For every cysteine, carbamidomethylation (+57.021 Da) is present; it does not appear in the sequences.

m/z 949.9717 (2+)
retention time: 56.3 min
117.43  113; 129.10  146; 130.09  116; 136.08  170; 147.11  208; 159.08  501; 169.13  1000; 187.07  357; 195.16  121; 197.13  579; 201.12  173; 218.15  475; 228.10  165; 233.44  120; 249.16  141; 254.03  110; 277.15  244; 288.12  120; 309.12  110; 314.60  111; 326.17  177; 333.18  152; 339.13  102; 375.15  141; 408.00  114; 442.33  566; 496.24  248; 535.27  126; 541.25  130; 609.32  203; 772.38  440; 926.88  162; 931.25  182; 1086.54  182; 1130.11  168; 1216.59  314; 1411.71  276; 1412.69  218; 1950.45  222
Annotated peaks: y1 147.11 | y2 218.15 | y3 333.18 | y4 496.24 | y5 609.32 | y6 772.38 | y10 1086.54 | y13 1411.71 | b2 201.12 | y1-H2O 129.10 | y1-NH3 130.09 | TGE internal 288.12 | EPV internal 326.17 | STGE internal 375.15 | immonium Y 136.08
Ranked matches:
* LSTGEPVEGASVYLYDAK [0.99]
Calculated monoisotopic mass: 1897.9309 Da
Matched intensity: 35%
Cleavages seen: 9 of 17
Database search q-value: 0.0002

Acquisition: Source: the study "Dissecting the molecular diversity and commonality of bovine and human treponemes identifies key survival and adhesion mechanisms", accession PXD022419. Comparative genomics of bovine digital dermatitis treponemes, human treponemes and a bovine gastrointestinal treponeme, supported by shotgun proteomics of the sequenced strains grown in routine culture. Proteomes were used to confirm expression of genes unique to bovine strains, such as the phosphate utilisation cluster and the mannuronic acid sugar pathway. Conditions of this sample: material: cell pellet. Protein digestion was performed with trypsin. For these measurements the instrument was Q Exactive.